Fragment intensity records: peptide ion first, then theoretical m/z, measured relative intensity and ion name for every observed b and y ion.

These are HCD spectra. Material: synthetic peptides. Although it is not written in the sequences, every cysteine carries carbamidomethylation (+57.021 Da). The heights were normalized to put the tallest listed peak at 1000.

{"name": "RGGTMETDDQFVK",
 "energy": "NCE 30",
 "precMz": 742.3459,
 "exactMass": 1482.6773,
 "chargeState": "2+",
 "productMz": [147.113,246.181,367.169,372.199,393.250,482.195,503.239,521.308,546.225,619.759,632.282,636.335,733.330,751.362,848.357,852.410,963.384,981.452,1091.442,1112.493,1238.511,1327.583,1337.579],
 "intensity": [553,434,22,28,248,234,40,268,227,196,315,245,318,25,451,71,793,29,1000,22,706,36,340],
 "assignment": ["y1+","y2+","b7++","b4+","y3+","b9++","b5+","y4+","b10++","b11++","b6+","y5+","b7+","y6+","b8+","y7+","b9+","y8+","b10+","y9+","b11+","y12+","b12+"]}

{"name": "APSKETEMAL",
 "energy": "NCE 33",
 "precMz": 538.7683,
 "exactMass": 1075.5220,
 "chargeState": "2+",
 "productMz": [132.102,169.097,203.139,256.129,307.661,334.180,372.182,384.224,437.702,473.221,503.250,513.267,614.314,743.357,821.407,874.398,908.439,945.435,1005.492],
 "intensity": [1000,213,902,41,12,69,175,87,257,29,170,154,120,961,35,825,179,342,48],
 "assignment": ["y1+","b2+","y2+","b3+","b6++","y3+","b7++","b4+","b8++","b9++","y9++","b5+","b6+","b7+","y7+","b8+","y8+","b9+","y9+"]}

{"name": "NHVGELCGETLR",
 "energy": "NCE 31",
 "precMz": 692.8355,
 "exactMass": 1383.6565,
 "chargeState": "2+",
 "productMz": [175.119,252.109,288.203,351.178,389.251,408.199,537.242,575.315,635.814,735.345,848.429,977.472,1034.494,1133.562],
 "intensity": [54,792,21,288,29,20,41,41,130,99,141,56,1000,628],
 "assignment": ["y1+","b2+","y2+","b3+","y3+","b4+","b5+","y5+","y11++","y6+","y7+","y8+","y9+","y10+"]}

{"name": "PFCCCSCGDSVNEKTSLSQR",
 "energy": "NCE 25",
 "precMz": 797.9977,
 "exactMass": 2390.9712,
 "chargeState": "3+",
 "productMz": [245.128,390.210,405.159,410.238,503.294,531.781,590.326,624.831,691.373,710.855,790.870,819.468,834.386,901.834,914.402,948.511,994.417,1062.554,1074.432,1144.332,1147.966,1231.364,1248.654],
 "intensity": [439,169,354,113,72,227,152,493,452,116,206,239,307,83,384,96,707,242,1000,273,197,81,105],
 "assignment": ["b2+","y3+","b3+","y7++","y4+","y9++","y5+","y11++","y6+","y13++","y14++","y7+","y15++","b15++","y16++","y8+","y17++","y9+","y18++","b9+","y19++","b10+","y11+"]}

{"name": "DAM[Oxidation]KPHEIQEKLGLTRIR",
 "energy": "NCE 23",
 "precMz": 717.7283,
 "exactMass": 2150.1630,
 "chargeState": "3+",
 "productMz": [175.119,187.071,334.107,462.202,478.822,663.914,728.436,796.965,845.492,909.539,989.033],
 "intensity": [61,16,129,66,69,60,37,54,1000,127,24],
 "assignment": ["y1+","b2+","b3+","b4+","y8++","y11++","y12++","y13++","y14++","y15++","b17++"]}

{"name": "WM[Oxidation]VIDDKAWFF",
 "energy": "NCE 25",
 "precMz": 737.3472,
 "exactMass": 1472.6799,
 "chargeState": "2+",
 "productMz": [166.086,313.155,334.122,433.190,488.234,499.234,546.274,581.273,644.308,654.808,661.301,698.366,776.328,813.393,904.423,928.420,975.460,1041.504,1140.572,1161.540,1287.608,1308.608],
 "intensity": [253,812,1000,489,27,59,161,162,64,381,59,52,55,107,34,327,296,420,631,373,77,59],
 "assignment": ["y1+","y2+","b2+","b3+","b8++","y3+","b4+","b9++","y10++","b10++","b5+","y5+","b6+","y6+","b7+","y7+","b8+","y8+","y9+","b9+","y10+","b10+"]}

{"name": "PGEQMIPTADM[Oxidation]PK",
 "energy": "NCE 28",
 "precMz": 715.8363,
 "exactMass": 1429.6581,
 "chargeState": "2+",
 "productMz": [147.113,155.081,244.166,284.124,388.186,391.201,412.183,506.228,543.223,577.265,656.307,678.313,753.360,775.365,888.450,925.445,1040.472,1147.549,1187.507,1276.591,1333.613],
 "intensity": [25,54,87,187,13,74,201,20,315,21,354,27,6,1000,180,6,30,38,17,11,32],
 "assignment": ["y1+","b2+","y2+","b3+","y7++","y3+","b4+","y4+","b5+","y5+","b6+","y6+","b7+","y7+","y8+","b9+","b10+","y10+","b11+","y11+","y12+"]}